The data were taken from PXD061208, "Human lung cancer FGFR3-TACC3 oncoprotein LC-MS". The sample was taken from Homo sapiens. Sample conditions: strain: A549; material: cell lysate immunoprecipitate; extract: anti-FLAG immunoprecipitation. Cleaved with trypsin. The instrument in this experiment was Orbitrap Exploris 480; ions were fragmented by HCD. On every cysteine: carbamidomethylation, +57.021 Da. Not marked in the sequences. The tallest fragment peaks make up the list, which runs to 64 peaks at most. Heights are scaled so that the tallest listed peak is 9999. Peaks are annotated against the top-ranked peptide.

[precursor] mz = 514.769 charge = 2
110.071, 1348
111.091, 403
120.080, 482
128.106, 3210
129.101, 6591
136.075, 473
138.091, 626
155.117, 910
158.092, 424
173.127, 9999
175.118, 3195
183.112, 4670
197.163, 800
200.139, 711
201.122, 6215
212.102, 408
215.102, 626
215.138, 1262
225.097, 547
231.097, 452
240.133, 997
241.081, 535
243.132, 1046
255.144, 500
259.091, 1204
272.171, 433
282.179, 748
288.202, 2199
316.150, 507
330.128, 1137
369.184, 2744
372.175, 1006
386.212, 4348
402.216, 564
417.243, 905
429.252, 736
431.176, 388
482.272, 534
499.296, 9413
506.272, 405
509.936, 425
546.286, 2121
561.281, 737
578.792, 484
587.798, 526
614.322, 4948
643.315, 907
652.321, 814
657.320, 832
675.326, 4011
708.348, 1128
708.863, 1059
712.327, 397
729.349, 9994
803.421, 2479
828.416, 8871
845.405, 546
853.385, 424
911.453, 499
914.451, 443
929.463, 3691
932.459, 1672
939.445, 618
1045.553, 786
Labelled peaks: y1-NH3 (158.092), a2 (173.127), y1 (175.118), b2-H2O (183.112), b2 (201.122), PN internal (212.102), VD internal (215.102), b3-H2O (282.179), TVD internal (316.150), VDD internal (330.128), y3-NH3 (369.184), y3 (386.212), TVDD internal (431.176), y4-NH3 (482.272), y4 (499.296), y5 (614.322), y6-NH3 (712.327), y6 (729.349), y7 (828.416), y8-H2O (911.453), y8 (929.463)
Plausible peptides:
* VTVDDLPNR	99%
Molecular formula: C43H73N13O16; Theoretical neutral mass: 1027.5298 Da; Matched intensity: 60%; Protein match: Death-inducer obliterator 1 (DIDO1, Q9BTC0); Protein positions: 1439-1447; Taxon: Homo sapiens; Measured neutral mass: 1027.523 Da
Probably mixed in: KLEELEKEEELR, charge 3, m/z 515.61; its peaks: y2 (288.202), y3 (417.243), y4 (546.286), y5 (675.326), y6 (803.421), y7 (932.459), y8 (1045.553)